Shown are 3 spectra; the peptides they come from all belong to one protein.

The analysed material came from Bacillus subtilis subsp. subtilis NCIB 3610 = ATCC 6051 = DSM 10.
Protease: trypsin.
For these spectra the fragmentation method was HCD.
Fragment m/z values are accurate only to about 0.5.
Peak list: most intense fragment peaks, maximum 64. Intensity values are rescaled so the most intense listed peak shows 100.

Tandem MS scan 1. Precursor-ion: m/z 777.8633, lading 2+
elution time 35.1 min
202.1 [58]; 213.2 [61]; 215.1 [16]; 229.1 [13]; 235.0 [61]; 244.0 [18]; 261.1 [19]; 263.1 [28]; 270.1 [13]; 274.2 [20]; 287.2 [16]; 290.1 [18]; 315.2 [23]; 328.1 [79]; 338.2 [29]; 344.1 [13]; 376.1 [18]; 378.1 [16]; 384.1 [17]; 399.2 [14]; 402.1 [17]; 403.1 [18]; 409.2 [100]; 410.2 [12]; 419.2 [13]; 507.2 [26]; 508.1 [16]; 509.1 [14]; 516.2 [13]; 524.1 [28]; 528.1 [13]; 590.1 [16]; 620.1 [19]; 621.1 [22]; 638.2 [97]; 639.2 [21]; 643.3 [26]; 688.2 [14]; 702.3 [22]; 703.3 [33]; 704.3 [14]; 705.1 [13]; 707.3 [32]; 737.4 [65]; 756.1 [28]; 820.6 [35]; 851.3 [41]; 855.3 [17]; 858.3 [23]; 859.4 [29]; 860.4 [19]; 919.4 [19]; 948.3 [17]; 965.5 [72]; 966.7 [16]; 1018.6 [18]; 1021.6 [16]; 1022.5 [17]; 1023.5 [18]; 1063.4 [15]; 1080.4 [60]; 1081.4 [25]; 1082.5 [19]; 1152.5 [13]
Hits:
1. LVDFDNNVNDAYR, 99%
Peak annotations: 338.2 is y2; 409.2 is y3; 524.1 is y4; 638.2 is y5; 737.4 is y6; 851.3 is y7; 965.5 is y8; 1080.4 is y9; 213.2 is b2; 328.1 is b3; 590.1 is b5; 507.2 is y4-17; 1063.4 is y9-17; 410.2 is y3+i; 639.2 is y5+i; 1081.4 is y9+i

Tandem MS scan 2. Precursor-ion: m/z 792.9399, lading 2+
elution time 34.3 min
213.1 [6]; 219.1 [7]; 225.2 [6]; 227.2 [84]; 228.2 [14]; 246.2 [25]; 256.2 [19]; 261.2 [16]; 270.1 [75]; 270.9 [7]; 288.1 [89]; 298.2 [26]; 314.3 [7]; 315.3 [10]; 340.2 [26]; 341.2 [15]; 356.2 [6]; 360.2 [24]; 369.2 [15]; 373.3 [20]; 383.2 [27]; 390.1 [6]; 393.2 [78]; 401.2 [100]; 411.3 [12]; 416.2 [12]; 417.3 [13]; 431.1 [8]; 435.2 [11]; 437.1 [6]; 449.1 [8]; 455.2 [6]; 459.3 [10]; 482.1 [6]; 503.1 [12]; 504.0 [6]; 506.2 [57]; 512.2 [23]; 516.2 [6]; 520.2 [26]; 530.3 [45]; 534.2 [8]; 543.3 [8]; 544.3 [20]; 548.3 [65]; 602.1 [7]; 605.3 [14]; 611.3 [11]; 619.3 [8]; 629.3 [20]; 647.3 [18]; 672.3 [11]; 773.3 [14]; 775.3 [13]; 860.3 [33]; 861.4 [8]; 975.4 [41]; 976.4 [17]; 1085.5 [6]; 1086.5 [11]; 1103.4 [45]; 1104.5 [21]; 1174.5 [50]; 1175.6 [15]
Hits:
1. LLLAAQDSTQQQIR, 99%
Peak annotations: 288.1 is y2; 416.2 is y3; 544.3 is y4; 672.3 is y5; 773.3 is y6; 860.3 is y7; 431.1 is y7^2; 975.4 is y8; 1103.4 is y9; 1174.5 is y10; 227.2 is b2; 340.2 is b3; 411.3 is b4; 482.1 is b5; 270.1 is y2-18; 1085.5 is y9-18; 1086.5 is y9-17; 393.2 is b4-18; 383.2 is a4; 861.4 is y7+i; 976.4 is y8+i; 1104.5 is y9+i; 1175.6 is y10+i

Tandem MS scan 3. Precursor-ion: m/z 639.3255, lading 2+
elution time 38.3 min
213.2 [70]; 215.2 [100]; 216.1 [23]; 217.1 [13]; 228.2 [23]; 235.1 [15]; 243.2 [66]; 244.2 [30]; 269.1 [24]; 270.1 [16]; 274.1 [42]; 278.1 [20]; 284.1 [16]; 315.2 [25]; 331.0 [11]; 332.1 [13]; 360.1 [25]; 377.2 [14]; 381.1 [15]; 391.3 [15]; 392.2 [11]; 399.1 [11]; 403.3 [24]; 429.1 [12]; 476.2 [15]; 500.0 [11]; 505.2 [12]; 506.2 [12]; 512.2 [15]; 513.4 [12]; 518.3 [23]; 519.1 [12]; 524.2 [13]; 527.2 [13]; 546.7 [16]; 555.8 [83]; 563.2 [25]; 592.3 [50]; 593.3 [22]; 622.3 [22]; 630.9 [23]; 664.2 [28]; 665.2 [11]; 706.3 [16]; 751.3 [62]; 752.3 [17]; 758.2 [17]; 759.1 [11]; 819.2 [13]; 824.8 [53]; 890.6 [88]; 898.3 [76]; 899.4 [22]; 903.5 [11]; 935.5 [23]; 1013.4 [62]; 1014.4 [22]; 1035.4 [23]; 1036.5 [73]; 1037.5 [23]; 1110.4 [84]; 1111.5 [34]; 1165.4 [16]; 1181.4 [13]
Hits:
1. IETDNISNLMK, 99%
Peak annotations: 278.1 is y2; 391.3 is y3; 505.2 is y4; 592.3 is y5; 1035.4 is y9; 518.3 is y9^2; 243.2 is b2; 215.2 is a2; 593.3 is y5+i

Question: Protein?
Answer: ESX secretion system protein YueB (yueB, O32101).

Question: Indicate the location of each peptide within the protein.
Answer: LLLAAQDSTQQQIR (263-276), LVDFDNNVNDAYR (616-628), IETDNISNLMK (661-671).

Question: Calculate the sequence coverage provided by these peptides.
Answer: Covered residues: 38/1076 (4%).